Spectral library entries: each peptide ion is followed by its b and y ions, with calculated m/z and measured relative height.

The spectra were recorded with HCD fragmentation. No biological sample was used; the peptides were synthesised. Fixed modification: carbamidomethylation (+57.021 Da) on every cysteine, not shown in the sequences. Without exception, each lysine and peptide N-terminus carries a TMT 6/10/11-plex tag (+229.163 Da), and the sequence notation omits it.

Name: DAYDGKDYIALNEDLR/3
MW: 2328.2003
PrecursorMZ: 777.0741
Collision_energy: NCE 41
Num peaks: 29
175.119 62 y1
288.203 100 y2
345.197 44 b1
403.230 10 y3
416.234 18 b2
532.273 3 y4
554.806 4 b6++
579.298 9 b3
612.319 47 b7++
646.315 6 y5
693.851 22 b8++
694.325 37 b4
750.393 12 b9++
759.400 5 y6
785.911 10 b10++
818.449 8 y12++
830.437 8 y7
842.453 2 b11++
875.962 1 y13++
899.475 1 b12++
943.521 3 y8
963.996 1 b13++
993.013 2 y15++
1021.510 2 b14++
1078.052 1 b15++
1106.584 11 y9
1108.604 1 b6
1221.611 2 y10
1223.631 1 b7

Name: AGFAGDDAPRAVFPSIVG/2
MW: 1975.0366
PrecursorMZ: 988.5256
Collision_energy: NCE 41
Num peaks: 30
175.108 9 y2
288.192 2 y3
301.207 60 b1
358.229 59 b2
472.277 13 y5
505.297 48 b3
576.334 27 b4
594.304 16 b10++
619.345 10 y6
629.823 7 b11++
633.356 10 b5
679.357 6 b12++
748.383 41 b6
752.891 7 b13++
801.417 4 b14++
844.933 13 b15++
863.410 100 b7
901.475 3 b16++
934.447 57 b8
945.552 4 y9
1031.500 2 b9
1042.604 20 y10
1113.641 94 y11
1228.668 27 y12
1343.695 3 y13
1400.717 7 y14
1471.754 8 y15
1504.775 3 b13
1618.822 4 y16
1675.844 4 y17

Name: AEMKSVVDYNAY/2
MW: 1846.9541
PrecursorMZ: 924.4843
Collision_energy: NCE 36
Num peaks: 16
182.081 2 y1
253.118 1 y2
301.207 5 b1
430.250 8 b2
552.828 20 b6++
561.290 4 b3
602.362 14 b7++
659.876 100 b8++
741.407 12 b9++
798.429 30 b10++
833.947 5 b11++
918.548 4 b4
1005.580 4 b5
1104.649 3 b6
1203.717 2 b7
1318.744 5 b8

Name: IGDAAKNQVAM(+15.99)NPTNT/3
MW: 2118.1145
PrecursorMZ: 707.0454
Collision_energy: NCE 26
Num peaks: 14
120.066 5 y1
234.108 9 y2
343.254 4 b1
432.209 20 y4
507.821 9 b6++
515.303 7 b3
546.252 4 y5
564.843 4 b7++
628.872 17 b8++
678.406 65 b9++
713.925 44 b10++
787.442 41 b11++
844.464 100 b12++
943.514 22 b14++

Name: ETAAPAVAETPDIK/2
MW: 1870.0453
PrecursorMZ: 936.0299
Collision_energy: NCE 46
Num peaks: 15
359.213 87 b1
376.276 59 y1
460.260 100 b2
489.360 65 y2
531.298 98 b3
602.335 65 b4
604.387 4 y3
699.387 7 b5
701.440 23 y4
770.425 18 b6
802.487 4 y5
869.493 6 b7
940.530 2 b8
1002.567 2 y7
1069.573 1 b9

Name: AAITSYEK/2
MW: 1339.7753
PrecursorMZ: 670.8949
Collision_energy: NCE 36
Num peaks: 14
301.207 64 b1
372.244 100 b2
376.276 61 y1
485.328 77 b3
505.318 30 y2
586.376 36 b4
668.382 31 y3
673.408 28 b5
755.414 51 y4
836.472 19 b6
856.461 86 y5
965.514 33 b7
969.545 34 y6
1040.583 46 y7

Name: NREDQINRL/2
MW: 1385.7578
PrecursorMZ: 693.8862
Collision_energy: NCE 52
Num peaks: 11
288.203 10 y2
344.213 26 b1
372.696 100 b4++
402.246 13 y3
436.725 15 b5++
500.314 11 b2
629.357 12 b3
643.389 16 y5
744.384 45 b4
872.442 9 b5
1099.569 5 b7

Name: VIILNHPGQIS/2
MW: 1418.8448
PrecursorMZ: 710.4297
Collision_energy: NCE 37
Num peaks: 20
106.050 1 y1
110.071 22 imm. H
219.134 2 y2
329.239 20 b1
347.193 1 y3
442.323 28 b2
460.300 13 b6++
501.267 20 y5
508.826 2 b7++
537.337 16 b8++
555.407 39 b3
601.366 26 b9++
638.326 2 y6
657.908 6 b10++
668.491 47 b4
782.534 100 b5
865.453 1 y8
919.593 31 b6
978.537 1 y9
1091.621 2 y10

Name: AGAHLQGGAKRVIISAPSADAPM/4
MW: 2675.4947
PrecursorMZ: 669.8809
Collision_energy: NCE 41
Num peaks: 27
150.058 3 y1
247.111 100 y2
283.666 9 b4++
301.207 4 b1
318.148 3 y3
340.208 2 b5++
358.229 3 b2
404.237 2 b6++
429.266 9 b3
502.640 2 b11+++
535.663 2 b12+++
566.325 8 b4
573.358 5 b13+++
611.053 5 b14+++
640.063 12 b15+++
663.742 11 b16+++
675.406 1 b10++
679.409 3 b5
696.093 3 b17+++
725.104 7 b18+++
748.783 2 b19+++
787.125 26 b20+++
807.467 1 b6
859.533 2 b13++
916.075 2 b14++
959.591 3 b15++
995.110 2 b16++